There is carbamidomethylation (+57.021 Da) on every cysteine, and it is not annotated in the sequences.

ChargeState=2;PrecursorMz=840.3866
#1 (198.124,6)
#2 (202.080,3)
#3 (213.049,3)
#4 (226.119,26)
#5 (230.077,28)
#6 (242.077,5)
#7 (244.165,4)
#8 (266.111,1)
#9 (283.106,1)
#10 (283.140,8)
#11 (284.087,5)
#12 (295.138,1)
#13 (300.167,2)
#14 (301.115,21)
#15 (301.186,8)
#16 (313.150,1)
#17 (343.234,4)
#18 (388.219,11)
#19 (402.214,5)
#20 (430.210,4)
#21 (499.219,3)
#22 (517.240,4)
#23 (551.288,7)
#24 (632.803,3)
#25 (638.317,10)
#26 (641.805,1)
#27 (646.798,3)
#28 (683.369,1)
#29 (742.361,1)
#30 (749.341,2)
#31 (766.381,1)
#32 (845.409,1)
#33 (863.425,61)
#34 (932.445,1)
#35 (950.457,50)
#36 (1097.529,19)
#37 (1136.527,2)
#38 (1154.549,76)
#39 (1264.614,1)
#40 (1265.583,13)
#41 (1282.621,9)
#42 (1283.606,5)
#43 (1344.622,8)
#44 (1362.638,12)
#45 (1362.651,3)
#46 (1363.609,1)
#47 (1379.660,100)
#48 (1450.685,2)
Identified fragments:
- y2, 244.165
- y3, 301.186
- y4, 388.219
- y5, 551.288
- y6, 638.317
- y7, 766.381
- y8, 863.425
- y9, 950.457
- y10, 1097.529
- y11, 1154.549
- y12, 1282.621
- y12++, 641.805
- y13, 1379.660
- y14, 1450.685
- b2, 230.077
- b3, 301.115
- y7-NH3, 749.341
- y8-H2O, 845.409
- y9-H2O, 932.445
- y11-H2O, 1136.527
- y12-H2O, 1264.614
- y12-NH3, 1265.583
- y12-H2O++, 632.803
- y13-NH3, 1362.638
- b2-NH3, 213.049
- b3-H2O, 283.106
- b3-NH3, 284.087
- a2, 202.080
- int PQ-CO, 198.124
- int PQ, 226.119
- int PQG, 283.140
- int SPQ-H2O, 295.138
- int SPQ, 313.150
- int PQGF, 430.210
- int PQGFS, 517.240
Best candidate: NDAPQGFSPQSYSGPK, 99%
Chemical formula: C73H106N20O26; Precursor error: -0.0 ppm; Matched intensity: 92%; Bonds covered: 13 of 15; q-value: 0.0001; Organism: Trichoplusia ni; Order taken from the database: N1-D2, P15-K16

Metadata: Organisms in this study: Spodoptera frugiperda and Trichoplusia ni. Sample details: strain: High Five; material: cells; extract: tryptic peptides, high pH reversed-phase prefractionated; method: MaxQuant Andromeda peak list, HCD FTMS. enzyme=trypsin. Fragment peaks have been charge-reduced to 1+ wherever their charge could be determined.